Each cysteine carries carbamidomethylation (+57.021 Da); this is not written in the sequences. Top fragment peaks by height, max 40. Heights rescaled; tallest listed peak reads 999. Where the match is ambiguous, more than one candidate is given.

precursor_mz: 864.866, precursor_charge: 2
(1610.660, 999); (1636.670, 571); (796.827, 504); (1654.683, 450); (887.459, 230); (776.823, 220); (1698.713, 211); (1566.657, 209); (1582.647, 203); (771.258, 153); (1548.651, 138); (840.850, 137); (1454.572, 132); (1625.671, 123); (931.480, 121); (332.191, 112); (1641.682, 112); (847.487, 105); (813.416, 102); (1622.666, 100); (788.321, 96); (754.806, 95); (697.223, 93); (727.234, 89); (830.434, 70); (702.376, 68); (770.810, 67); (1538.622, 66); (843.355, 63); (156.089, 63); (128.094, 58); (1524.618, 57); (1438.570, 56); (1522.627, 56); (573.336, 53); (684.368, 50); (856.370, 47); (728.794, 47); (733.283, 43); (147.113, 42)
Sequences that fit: {"SVTNEDVTQEQLGGAK and an iron(III) ion in place of three protons (+52.911 Da), position not fixed by the fragments": "90%"}
Taxon: Mus musculus | Measured neutral mass: 1727.717 Da
Assigned peaks:
(1610.660, 999) [?]; (1636.670, 571) [?]; (796.827, 504) [?]; (1654.683, 450) [?]; (887.459, 230) [?]; (776.823, 220) [?]; (1698.713, 211) [?]; (1566.657, 209) [?]; (1582.647, 203) [?]; (771.258, 153) [?]; (1548.651, 138) [?]; (840.850, 137) [?]; (1454.572, 132) [b13]; (1625.671, 123) [?]; (931.480, 121) [y9]; (332.191, 112) [y4]; (1641.682, 112) [y15]; (847.487, 105) [?]; (813.416, 102) [y8-NH3]; (1622.666, 100) [?]; (788.321, 96) [?]; (754.806, 95) [?]; (697.223, 93) [?]; (727.234, 89) [?]; (830.434, 70) [y8]; (702.376, 68) [y7]; (770.810, 67) [?]; (1538.622, 66) [?]; (843.355, 63) [?]; (156.089, 63) [?]; (128.094, 58) [?]; (1524.618, 57) [y14-H2O]; (1438.570, 56) [?]; (1522.627, 56) [?]; (573.336, 53) [y6]; (684.368, 50) [y7-H2O]; (856.370, 47) [?]; (728.794, 47) [?]; (733.283, 43) [?]; (147.113, 42) [y1]

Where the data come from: The sample was sourced from Mus musculus. Sample details: material: CD4+ effector T cells; extract: Strep-Tactin affinity purification of PD-1 complexes. The peptides come from proteins digested with trypsin. The peptides were measured on Orbitrap Fusion Lumos. Fragment peaks have been charge-reduced to 1+ wherever their charge could be determined.